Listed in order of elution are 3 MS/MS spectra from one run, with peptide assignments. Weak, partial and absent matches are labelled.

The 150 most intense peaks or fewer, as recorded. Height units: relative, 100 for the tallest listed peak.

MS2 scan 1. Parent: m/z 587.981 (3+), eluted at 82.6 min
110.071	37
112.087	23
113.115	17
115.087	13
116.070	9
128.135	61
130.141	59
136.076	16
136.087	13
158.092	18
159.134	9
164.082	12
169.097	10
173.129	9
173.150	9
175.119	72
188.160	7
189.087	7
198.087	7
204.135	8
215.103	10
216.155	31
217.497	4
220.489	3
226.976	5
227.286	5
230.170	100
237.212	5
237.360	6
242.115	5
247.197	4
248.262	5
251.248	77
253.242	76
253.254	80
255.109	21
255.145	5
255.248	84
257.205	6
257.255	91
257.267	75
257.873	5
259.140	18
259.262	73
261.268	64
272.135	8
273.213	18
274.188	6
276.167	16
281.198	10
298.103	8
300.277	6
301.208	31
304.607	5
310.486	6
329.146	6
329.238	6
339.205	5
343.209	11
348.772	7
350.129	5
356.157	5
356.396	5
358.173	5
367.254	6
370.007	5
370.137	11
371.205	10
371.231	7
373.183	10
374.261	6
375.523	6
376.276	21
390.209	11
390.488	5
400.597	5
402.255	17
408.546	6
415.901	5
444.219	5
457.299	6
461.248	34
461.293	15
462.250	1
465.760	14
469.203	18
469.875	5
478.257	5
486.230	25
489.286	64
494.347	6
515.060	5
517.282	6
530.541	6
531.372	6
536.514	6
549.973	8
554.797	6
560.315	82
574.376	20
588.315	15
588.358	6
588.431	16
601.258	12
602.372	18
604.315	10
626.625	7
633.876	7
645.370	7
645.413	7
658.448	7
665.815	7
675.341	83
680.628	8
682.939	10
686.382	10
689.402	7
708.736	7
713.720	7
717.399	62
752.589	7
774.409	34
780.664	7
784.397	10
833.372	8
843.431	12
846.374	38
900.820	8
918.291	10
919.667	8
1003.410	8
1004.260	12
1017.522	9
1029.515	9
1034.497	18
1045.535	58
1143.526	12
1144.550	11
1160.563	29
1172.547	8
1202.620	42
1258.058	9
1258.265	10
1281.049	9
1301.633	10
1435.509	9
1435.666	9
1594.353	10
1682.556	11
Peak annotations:
* 175.12 = y1 +R
* 276.17 = y2 +T
* 390.21 = y3 +N
* 461.25 = y4 +A
* 560.32 = y5 +V
* 675.34 = y6 +D
* 774.41 = y7 +V
* 465.76 = y8++ +R
* 1045.54 = y9 +D
* 1160.56 = y10 +N[+0.9840]
* 301.21 = b1 +[+229.1629]-A
* 402.26 = b2 +T
* 489.29 = b3 +S
* 602.37 = b4 +L
* 717.40 = b5 +N[+0.9840]
* 1202.62 = b9
* 158.09 = y1-NH3
* 259.14 = y2-NH3
* 373.18 = y3-NH3
* 444.22 = y4-NH3
* 273.21 = a1
* 374.26 = a2
* 461.29 = a3
* 574.38 = a4
* 689.40 = a5
* 371.21 = internal-DRV
* 486.23 = internal-N[+0.9840]DRV
* 112.09 = imm R-NH3
* 230.17 = tag ion
* 128.14 = reporter ion
* 130.14 = reporter ion
* 462.25 = y4 iso1
Shortlist:
1. [+229.1629]-ATSLN[+0.9840]DRVDVANTR, probability 99%

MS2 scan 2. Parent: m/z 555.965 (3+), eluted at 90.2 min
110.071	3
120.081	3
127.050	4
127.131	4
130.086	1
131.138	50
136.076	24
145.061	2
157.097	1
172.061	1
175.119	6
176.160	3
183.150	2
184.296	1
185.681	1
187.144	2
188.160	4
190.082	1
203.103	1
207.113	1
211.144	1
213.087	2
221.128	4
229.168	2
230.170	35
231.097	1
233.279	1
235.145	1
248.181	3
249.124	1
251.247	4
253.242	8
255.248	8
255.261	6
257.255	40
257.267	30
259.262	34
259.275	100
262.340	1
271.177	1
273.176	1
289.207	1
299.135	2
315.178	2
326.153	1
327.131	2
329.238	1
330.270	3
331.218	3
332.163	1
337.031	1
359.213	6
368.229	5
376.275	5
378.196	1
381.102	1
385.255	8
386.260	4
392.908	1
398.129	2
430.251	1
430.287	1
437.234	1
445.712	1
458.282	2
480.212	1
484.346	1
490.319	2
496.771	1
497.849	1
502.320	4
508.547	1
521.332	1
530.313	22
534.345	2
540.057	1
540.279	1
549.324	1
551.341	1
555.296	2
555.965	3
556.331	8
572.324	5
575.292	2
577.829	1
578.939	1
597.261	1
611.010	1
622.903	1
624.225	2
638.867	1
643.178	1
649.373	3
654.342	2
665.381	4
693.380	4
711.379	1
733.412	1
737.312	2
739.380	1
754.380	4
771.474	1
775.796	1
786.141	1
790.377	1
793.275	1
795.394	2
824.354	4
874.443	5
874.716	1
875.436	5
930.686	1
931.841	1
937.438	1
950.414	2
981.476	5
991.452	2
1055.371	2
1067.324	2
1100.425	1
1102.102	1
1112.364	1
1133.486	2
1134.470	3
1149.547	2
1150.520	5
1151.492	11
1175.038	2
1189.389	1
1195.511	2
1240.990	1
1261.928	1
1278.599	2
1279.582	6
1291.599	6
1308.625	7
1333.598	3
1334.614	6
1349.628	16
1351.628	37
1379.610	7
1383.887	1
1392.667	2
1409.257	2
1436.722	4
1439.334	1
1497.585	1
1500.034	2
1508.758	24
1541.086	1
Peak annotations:
* 376.28 = y1 +K[+229.1629]
* 490.32 = y2 +N
* 378.20 = y4++ +NE[+21.9819]
* 981.48 = y6 +PE
* 654.34 = y9++ +VNL
* 359.21 = b1 +[+229.1629]-E
* 458.28 = b2 +V
* 572.32 = b3 +N
* 331.22 = a1
* 430.29 = a2
* 555.97 = p+++
* 230.17 = tag ion
* 127.13 = reporter ion
* 131.14 = reporter ion
Shortlist:
1. [+229.1629]-EVNLPENENK[+229.1629] plus a sodium ion in place of a proton (+21.982 Da), site not determined, probability 40%

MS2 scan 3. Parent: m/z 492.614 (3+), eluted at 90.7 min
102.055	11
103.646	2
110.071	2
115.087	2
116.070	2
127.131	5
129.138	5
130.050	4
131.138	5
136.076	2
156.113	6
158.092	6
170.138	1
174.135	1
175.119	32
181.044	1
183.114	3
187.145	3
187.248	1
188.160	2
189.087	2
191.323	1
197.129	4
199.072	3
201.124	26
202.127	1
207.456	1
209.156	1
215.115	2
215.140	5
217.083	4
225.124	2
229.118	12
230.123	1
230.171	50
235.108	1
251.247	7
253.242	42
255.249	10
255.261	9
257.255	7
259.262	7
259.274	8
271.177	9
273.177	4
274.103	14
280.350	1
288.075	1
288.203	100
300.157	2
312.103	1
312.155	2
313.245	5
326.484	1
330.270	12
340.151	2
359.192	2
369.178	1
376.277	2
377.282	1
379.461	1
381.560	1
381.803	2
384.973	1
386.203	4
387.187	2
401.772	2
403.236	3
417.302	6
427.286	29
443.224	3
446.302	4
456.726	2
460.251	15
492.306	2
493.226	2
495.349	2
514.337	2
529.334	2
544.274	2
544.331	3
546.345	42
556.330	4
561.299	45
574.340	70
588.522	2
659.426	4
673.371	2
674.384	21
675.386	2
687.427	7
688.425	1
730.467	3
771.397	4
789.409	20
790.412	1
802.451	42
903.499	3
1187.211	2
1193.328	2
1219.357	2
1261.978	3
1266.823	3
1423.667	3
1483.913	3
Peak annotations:
* 175.12 = y1 +R
* 288.20 = y2 +I
* 460.25 = y4 +GD
* 561.30 = y5 +T
* 674.38 = y6 +I
* 789.41 = y7 +D
* 574.34 = b3 +K[+229.1629]SE
* 687.43 = b4 +L
* 802.45 = b5 +D
* 158.09 = y1-NH3
* 271.18 = y2-NH3
* 386.20 = y3-NH3
* 443.22 = y4-NH3
* 544.27 = y5-NH3
* 771.40 = y7-H2O
* 427.29 = b2-H2O
* 556.33 = b3-H2O
* 330.27 = a1
* 417.30 = a2
* 546.35 = a3
* 659.43 = a4
* 187.15 = internal-IT-CO
* 189.09 = internal-SE-CO
* 197.13 = internal-IT-H2O
* 199.07 = internal-SE-H2O
* 201.12 = internal-LD-CO
* 215.14 = internal-IT
* 217.08 = internal-SE
* 229.12 = internal-LD
* 274.10 = internal-TGD
* 387.19 = internal-DITG
* 102.06 = imm E
* 230.17 = tag ion
* 127.13 = reporter ion
* 129.14 = reporter ion
* 131.14 = reporter ion
* 202.13 = internal-LD-CO iso1
* 230.12 = internal-LD iso1
* 675.39 = y6 iso1
* 688.43 = b4 iso1
* 790.41 = y7 iso1
Shortlist:
1. K[+229.1629]SELDITGDIR, probability 95%

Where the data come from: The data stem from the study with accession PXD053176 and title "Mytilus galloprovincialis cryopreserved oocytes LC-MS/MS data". The sample comes from Mytilus galloprovincialis. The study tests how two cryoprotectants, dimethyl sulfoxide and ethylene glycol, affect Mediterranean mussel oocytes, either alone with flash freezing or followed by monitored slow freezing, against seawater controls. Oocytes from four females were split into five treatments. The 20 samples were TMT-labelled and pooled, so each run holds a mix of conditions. The sample: material: oocytes; multiplexed conditions: seawater control, DMSO 1.5 M, ethylene glycol 1.5 M, each cryoprotectant with flash freezing or monitored slow freezing; fraction: 2. Digestion enzyme: trypsin. Instrument = LTQ Orbitrap Elite.